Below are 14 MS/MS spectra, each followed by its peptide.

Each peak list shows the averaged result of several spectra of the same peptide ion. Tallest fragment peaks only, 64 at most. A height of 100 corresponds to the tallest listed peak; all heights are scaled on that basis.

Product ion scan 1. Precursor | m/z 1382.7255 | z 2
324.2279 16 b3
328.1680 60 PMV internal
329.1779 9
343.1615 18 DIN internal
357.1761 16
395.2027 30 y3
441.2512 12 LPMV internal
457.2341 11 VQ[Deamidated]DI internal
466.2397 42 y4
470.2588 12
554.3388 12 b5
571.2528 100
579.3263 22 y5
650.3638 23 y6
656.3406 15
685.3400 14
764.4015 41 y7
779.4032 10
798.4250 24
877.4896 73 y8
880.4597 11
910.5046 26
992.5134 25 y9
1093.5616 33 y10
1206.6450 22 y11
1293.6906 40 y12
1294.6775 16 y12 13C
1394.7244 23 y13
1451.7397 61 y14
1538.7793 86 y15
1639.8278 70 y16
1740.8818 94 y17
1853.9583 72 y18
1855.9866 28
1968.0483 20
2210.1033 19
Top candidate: ILPMVQ[Deamidated]DILTTSGTSLTDINALAYGR [0.99]
Monoisotopic mass: 2763.4364 Da | Explained intensity: 75% | Organism: Escherichia coli

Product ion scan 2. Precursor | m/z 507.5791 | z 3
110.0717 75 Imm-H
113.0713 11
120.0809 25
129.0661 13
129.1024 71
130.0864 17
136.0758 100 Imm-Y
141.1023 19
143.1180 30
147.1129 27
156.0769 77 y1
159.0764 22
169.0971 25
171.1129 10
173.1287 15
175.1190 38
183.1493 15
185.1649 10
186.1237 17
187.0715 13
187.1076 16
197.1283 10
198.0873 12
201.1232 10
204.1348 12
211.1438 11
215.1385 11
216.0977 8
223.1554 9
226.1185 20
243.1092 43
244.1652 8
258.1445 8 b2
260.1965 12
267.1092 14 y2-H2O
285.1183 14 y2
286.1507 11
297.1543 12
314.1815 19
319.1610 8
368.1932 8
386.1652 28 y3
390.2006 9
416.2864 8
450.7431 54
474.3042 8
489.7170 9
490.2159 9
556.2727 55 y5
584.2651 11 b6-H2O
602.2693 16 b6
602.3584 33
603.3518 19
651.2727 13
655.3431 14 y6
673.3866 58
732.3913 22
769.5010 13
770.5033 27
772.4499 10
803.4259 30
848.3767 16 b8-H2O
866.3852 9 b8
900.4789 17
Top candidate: KEADGTYTVGITEH [0.99]
Monoisotopic mass: 1519.7155 Da | Explained intensity: 31% | Organism: Escherichia coli

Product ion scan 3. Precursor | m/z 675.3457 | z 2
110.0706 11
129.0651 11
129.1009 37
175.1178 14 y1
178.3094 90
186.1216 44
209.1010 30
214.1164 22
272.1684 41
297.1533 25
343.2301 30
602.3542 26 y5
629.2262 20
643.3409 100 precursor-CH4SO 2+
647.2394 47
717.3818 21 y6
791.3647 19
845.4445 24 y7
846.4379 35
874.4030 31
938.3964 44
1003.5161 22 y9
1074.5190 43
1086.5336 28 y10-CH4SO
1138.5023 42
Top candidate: KAM[Oxidation]SAQDLLNSR [0.90]
Monoisotopic mass: 1348.6769 Da | Explained intensity: 27% | Organism: Escherichia coli

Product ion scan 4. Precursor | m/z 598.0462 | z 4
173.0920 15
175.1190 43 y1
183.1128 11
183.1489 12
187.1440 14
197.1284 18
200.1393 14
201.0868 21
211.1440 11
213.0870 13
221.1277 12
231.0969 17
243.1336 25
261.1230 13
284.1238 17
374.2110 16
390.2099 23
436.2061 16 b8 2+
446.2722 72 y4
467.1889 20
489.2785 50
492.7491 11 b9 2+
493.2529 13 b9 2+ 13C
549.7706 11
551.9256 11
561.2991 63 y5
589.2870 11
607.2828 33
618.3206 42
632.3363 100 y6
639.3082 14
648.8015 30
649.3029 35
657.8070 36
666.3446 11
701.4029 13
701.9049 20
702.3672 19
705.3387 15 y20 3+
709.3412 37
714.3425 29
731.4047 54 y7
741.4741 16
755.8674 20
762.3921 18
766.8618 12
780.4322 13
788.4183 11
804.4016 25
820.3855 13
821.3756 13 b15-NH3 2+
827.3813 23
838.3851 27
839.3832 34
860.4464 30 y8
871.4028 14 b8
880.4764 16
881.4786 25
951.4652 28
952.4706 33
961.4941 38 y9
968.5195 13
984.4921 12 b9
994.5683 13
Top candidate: KFAHSN[Deamidated]GQLN[Deamidated]DTLTEVADGTLR [0.90]
Monoisotopic mass: 2388.1557 Da | Explained intensity: 33% | Organism: Escherichia coli

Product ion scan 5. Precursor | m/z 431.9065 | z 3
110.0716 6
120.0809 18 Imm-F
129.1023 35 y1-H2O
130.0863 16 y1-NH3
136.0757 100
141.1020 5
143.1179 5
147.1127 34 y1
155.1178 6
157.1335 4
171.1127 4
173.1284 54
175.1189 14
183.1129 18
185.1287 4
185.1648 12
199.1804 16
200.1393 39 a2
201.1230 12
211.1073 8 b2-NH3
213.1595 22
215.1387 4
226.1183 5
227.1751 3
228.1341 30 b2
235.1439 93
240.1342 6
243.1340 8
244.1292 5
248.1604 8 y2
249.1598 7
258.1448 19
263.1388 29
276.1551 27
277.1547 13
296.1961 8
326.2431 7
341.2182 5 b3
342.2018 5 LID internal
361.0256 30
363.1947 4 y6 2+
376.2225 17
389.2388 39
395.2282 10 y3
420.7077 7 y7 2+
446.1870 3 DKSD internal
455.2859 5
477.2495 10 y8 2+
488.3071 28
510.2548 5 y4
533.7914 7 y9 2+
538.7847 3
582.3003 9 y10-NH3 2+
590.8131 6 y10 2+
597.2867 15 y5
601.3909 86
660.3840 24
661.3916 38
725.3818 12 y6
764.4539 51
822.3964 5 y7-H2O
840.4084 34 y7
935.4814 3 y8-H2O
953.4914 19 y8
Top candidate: INLIDKSDFTK [0.99]
Monoisotopic mass: 1292.6976 Da | Explained intensity: 29%

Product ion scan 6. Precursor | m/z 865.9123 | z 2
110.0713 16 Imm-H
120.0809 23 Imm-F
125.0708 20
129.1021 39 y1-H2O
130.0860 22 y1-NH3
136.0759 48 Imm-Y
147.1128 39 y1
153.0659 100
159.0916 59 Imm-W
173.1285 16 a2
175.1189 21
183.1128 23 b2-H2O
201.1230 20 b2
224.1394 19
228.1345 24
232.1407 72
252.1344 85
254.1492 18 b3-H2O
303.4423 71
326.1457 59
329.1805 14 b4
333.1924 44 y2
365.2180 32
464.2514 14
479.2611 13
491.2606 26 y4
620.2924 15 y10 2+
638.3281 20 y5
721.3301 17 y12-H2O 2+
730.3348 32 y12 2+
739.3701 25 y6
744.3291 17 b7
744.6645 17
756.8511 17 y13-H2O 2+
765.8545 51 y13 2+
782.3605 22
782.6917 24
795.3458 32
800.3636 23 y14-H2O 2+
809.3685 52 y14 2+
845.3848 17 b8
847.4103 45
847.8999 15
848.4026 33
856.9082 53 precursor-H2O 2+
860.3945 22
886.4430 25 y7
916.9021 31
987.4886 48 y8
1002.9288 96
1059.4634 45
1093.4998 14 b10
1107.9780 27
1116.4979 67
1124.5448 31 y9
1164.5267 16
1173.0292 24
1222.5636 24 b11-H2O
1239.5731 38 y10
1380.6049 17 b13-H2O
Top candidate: ISAGYDHTFTFGTWK [0.99]
Monoisotopic mass: 1729.8100 Da | Explained intensity: 47%

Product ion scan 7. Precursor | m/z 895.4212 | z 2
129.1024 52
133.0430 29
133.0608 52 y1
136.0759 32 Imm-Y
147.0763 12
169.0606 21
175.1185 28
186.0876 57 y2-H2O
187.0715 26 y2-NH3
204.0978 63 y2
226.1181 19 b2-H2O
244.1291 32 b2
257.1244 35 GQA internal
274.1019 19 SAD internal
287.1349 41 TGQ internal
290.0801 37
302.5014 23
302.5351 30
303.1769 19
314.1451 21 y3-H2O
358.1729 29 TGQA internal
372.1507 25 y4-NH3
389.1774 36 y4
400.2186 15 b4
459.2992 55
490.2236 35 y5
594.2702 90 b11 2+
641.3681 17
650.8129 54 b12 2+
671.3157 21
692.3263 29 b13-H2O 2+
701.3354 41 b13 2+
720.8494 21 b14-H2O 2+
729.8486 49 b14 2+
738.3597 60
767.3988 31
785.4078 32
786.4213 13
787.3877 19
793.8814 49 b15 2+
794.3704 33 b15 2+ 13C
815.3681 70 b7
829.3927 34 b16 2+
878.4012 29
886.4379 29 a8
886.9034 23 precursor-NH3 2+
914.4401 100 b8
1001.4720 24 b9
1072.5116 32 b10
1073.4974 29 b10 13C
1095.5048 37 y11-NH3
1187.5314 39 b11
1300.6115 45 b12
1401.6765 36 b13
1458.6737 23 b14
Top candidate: KDGVDYHVSADLTGQAN [0.99]
Monoisotopic mass: 1788.8279 Da | Explained intensity: 73% | Organism: Escherichia coli

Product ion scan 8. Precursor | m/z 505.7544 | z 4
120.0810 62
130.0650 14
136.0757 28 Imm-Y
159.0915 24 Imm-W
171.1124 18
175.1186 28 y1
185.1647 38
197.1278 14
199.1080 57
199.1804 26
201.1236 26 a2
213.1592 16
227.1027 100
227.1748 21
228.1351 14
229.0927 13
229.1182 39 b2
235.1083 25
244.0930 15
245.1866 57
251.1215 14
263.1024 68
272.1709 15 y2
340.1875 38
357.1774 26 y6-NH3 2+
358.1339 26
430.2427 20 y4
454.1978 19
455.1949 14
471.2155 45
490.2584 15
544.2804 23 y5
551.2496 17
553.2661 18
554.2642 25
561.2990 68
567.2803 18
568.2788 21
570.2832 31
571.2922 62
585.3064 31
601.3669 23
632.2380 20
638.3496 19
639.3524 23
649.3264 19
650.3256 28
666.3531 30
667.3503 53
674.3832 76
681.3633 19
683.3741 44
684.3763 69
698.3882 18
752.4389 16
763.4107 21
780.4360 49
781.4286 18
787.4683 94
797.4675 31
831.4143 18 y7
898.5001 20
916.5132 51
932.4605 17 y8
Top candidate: IDLYQC[Carbamidomethyl]VVPTTWNASPR [0.90]
Monoisotopic mass: 2018.9884 Da | Explained intensity: 13% | Organism: Escherichia coli

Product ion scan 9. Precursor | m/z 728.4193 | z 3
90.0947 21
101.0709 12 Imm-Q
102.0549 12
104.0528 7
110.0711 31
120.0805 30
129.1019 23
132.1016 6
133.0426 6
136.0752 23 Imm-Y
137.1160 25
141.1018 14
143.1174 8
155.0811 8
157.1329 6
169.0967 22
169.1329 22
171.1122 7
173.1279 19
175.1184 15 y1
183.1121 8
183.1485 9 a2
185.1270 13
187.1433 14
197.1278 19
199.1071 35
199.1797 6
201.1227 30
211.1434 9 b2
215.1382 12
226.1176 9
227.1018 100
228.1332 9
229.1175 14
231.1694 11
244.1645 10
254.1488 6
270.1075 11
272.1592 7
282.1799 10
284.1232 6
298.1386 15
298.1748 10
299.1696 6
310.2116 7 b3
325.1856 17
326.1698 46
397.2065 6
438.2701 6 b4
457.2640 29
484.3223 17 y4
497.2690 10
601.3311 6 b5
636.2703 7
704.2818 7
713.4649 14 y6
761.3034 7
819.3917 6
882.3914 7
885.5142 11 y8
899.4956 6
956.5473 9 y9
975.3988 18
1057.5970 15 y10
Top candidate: IPVQYLAN[Deamidated]LLTAGDTKPVLR [0.90]
Monoisotopic mass: 2182.2362 Da | Explained intensity: 16% | Organism: Escherichia coli

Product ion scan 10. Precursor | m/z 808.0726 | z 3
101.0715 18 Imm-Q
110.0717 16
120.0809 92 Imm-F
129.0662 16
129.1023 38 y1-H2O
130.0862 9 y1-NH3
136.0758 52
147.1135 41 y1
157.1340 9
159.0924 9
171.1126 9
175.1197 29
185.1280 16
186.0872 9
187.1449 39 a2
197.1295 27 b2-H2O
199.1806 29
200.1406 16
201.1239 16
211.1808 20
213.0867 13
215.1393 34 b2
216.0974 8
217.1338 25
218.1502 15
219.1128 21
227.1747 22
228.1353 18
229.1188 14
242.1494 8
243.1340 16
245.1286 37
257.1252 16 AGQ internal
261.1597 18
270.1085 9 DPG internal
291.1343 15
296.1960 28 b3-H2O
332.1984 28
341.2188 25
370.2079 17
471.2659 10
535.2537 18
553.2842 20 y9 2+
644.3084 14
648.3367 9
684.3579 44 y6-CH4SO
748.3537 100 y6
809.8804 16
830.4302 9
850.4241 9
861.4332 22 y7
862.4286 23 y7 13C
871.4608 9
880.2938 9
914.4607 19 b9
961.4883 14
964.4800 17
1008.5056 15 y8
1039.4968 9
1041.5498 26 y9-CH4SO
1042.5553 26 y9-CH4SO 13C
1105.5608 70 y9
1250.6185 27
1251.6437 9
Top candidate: ITVMTVDPGFAGQPFIPEM[Oxidation]LDK [0.90]
Monoisotopic mass: 2421.1960 Da | Explained intensity: 50% | Organism: Escherichia coli

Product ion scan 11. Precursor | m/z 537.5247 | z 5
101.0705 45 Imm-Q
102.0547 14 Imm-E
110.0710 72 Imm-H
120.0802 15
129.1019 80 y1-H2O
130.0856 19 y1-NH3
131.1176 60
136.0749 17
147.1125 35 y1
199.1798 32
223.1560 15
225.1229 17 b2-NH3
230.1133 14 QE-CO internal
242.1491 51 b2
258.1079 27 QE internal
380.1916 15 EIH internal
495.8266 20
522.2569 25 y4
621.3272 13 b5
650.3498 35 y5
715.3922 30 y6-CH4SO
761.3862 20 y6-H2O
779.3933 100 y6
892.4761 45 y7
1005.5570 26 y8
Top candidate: IQEIHIKVIHILIQLIEKEM[Oxidation]VK [0.90]
Monoisotopic mass: 2682.5870 Da | Explained intensity: 81% | Organism: Escherichia coli

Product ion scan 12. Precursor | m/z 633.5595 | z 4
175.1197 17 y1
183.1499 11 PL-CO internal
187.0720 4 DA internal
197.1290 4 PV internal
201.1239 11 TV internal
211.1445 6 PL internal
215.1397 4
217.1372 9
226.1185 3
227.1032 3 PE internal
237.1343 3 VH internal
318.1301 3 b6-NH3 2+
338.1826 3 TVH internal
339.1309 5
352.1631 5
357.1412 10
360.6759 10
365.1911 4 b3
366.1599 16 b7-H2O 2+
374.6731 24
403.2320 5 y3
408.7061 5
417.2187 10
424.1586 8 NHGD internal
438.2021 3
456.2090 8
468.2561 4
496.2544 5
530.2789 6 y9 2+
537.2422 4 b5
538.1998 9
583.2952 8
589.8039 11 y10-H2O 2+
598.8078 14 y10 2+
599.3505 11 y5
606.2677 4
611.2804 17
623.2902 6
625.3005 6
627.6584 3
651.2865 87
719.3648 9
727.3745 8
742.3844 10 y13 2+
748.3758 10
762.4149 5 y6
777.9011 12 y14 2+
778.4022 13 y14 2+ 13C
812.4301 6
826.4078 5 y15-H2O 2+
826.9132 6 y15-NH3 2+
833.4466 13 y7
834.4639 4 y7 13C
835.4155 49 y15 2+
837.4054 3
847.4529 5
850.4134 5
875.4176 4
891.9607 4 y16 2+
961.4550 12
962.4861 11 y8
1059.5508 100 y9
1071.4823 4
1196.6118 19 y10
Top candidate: INHGDN[Deamidated]PLDASTVHPEAYPVVER [0.95]
Monoisotopic mass: 2530.2088 Da | Explained intensity: 56% | Organism: Escherichia coli

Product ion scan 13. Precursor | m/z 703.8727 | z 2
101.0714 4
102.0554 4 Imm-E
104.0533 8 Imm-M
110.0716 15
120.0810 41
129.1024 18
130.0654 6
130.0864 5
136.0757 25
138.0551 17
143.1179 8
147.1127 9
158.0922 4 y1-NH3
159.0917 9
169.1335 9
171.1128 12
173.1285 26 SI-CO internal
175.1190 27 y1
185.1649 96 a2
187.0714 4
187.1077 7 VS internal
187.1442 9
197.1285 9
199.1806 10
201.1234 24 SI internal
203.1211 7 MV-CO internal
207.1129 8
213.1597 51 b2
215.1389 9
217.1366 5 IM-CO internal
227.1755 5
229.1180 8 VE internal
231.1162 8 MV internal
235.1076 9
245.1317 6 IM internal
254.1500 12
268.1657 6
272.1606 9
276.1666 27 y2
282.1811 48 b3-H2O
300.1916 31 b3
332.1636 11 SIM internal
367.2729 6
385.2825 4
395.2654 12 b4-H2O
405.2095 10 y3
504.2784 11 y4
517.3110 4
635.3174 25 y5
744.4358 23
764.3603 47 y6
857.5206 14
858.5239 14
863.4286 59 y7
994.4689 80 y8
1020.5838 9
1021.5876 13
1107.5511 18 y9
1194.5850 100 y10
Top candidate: IVSIMVEMVETR [0.99]
Monoisotopic mass: 1405.7309 Da | Explained intensity: 68% | Organism: Escherichia coli

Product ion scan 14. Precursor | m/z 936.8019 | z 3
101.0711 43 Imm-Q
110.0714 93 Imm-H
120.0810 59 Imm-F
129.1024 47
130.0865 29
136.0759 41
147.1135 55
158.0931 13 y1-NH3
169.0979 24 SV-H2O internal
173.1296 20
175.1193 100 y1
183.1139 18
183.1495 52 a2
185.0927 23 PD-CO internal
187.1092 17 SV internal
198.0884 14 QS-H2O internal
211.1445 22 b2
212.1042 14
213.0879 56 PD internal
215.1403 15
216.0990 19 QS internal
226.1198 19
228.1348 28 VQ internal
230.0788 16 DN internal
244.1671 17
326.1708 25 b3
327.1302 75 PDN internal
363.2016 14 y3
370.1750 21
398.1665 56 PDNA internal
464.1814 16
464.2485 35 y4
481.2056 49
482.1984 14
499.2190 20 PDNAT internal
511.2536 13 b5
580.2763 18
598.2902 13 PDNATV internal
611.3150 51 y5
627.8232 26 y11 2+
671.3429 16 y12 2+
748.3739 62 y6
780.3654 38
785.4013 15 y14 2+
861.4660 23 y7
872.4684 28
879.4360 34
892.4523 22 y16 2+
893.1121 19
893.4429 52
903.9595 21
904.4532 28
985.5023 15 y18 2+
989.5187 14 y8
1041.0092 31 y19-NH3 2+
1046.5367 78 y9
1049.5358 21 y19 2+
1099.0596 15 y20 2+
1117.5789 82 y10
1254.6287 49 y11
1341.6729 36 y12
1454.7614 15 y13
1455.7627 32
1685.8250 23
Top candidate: IPDNATVQSVVDDLSHAGQIHFTSTR [0.99]
Monoisotopic mass: 2807.3838 Da | Explained intensity: 68% | Organism: Escherichia coli

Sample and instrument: Organism: Escherichia coli. Fragmentation: HCD.